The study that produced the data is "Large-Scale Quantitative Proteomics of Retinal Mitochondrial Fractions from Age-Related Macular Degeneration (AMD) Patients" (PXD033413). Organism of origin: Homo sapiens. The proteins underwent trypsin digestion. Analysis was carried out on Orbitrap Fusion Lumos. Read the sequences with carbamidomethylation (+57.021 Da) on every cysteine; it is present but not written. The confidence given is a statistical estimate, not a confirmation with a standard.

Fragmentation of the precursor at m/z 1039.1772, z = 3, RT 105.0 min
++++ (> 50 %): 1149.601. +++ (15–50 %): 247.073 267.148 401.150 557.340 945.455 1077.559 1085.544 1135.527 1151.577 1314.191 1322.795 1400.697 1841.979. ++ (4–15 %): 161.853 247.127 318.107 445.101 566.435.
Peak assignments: 247.073 [b2], 318.107 [b3], 401.150 [b4-18], 557.340 [y5], 1149.601 [y20^2]
Peptide: MDATANDVPSPYEVRGFPTIYFSPANKK
Est. probability: 60%
Measured neutral mass: 3114.510 Da